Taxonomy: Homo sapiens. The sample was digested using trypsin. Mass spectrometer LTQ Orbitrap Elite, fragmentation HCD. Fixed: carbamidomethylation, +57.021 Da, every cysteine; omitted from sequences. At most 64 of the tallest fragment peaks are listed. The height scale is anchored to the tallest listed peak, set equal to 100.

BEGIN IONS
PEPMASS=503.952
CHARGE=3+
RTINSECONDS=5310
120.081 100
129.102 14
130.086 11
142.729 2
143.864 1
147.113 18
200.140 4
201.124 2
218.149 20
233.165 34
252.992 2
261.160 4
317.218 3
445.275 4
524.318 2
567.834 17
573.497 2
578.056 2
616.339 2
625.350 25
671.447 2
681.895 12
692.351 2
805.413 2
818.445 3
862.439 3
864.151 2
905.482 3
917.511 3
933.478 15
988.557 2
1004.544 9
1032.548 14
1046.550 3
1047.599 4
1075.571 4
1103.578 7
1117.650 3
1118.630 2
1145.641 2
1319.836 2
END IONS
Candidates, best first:
1. FLDSGYRILGAVAK 0.99
Modifications: none | Calculated mass: 1508.8351 Da | Intensity explained: 76% | Bonds covered: 9 of 13 | Peptide ends: one end was not made by the enzyme | Residues the ladder does not order: G5-R7, G10-A11
Peak annotations:
120.081	immonium F
129.102	y1-H2O
130.086	y1-NH3
147.113	y1
200.140	y2-H2O
201.124	y2-NH3
218.149	y2
233.165	a2
261.160	b2
317.218	y3
445.275	y5
524.318	y10^2
567.834	y11^2
616.339	y12-H2O^2
625.350	y12^2
671.447	y7
681.895	y13^2
1117.650	y11-NH3